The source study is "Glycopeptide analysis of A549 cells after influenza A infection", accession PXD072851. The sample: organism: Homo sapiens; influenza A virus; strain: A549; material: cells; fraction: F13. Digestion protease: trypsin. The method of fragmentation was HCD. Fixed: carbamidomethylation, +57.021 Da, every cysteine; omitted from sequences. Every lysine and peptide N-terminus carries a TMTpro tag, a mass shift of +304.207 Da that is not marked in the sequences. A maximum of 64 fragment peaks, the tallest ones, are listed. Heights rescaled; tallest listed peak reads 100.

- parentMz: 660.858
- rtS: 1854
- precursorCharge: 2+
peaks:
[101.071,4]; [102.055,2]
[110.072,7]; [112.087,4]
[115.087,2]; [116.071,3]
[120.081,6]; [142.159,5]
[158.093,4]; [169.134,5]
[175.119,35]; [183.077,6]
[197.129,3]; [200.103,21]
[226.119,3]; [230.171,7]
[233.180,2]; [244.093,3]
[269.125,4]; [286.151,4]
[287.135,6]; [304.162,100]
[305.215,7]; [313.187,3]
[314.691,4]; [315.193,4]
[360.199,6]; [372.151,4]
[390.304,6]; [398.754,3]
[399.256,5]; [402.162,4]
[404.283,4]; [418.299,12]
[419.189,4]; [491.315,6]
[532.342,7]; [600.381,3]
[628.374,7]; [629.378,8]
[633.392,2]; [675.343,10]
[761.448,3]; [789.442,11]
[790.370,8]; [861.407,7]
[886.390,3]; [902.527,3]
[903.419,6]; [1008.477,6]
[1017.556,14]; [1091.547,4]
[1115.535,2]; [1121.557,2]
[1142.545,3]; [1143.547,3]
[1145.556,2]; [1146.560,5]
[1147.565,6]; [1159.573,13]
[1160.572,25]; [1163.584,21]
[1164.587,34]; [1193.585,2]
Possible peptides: {"INEQIDER": "99%"}
Mods: only the fixed ones
Elemental formula: C49[13C]7H94N14[15N]2O20
Backbone bonds with an ion: 6 of 7
Order not fixed by the main ion series: E3-Q4
Ions assigned: 101.07 (Imm-Q), 102.06 (Imm-E), 112.09 (Imm-R-NH3), 158.09 (y1-NH3), 175.12 (y1), 244.09 (internal-NE), 286.15 (y2-H2O), 287.14 (y2-NH3), 304.16 (y2), 305.22 (intact tag), 372.15 (internal-NEQ), 390.30 (a1), 402.16 (y3-NH3), 418.30 (b1), 419.19 (y3), 532.34 (b2), 633.39 (a3), 761.45 (a4), 789.44 (b4), 886.39 (y7-NH3), 902.53 (b5), 903.42 (y7), 1017.56 (b6)